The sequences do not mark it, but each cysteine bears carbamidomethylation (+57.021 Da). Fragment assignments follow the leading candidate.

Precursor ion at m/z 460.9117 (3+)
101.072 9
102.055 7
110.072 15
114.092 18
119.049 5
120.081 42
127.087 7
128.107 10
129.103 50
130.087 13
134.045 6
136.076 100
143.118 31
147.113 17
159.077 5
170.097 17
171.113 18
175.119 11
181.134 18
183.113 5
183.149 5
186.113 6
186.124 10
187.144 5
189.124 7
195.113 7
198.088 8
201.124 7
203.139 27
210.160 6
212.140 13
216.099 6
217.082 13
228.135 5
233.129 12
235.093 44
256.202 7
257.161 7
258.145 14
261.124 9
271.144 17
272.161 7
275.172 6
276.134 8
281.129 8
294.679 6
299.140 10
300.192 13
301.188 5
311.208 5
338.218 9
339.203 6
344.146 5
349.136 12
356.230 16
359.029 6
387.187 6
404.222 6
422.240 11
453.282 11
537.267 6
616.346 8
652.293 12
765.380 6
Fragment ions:
| m/z | ion |
|---|---|
| 147.113 | y(1) +K |
| 275.172 | y(2) +Q |
| 422.240 | y(3) +F |
| 537.267 | y(4) +D |
| 652.293 | y(5) +D |
| 765.380 | y(6) +L |
| 356.230 | b(3) +KVQ |
| 453.282 | b(4) +P |
| 616.346 | b(5) +Y |
| 129.103 | y(1)-H2O |
| 130.087 | y(1)-NH3 |
| 257.161 | y(2)-H2O |
| 258.145 | y(2)-NH3 |
| 210.160 | b(2)-H2O |
| 338.218 | b(3)-H2O |
| 339.203 | b(3)-NH3 |
| 344.146 | int. LDD |
| 101.072 | Imm-Q |
| 120.081 | Imm-F |
| 136.076 | Imm-Y |
Candidate: KVQPYLDDFQK (99%)
Monoisotopic mass: 1379.7085 Da
Intensity explained: 43%
Bond coverage: 8 of 10
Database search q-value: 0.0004
Protein match: Apolipoprotein A-I (APOA1, A0A9L0RR06)
Taxon: Equus caballus
Residues whose order the peaks leave open: K1-Q3

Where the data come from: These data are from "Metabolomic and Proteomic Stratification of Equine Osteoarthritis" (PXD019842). The material is from Equus caballus. Recorded for this sample: material: synovial fluid; extract: ProteoMiner depleted. The proteins had been digested by trypsin. Spectra were acquired on Q Exactive.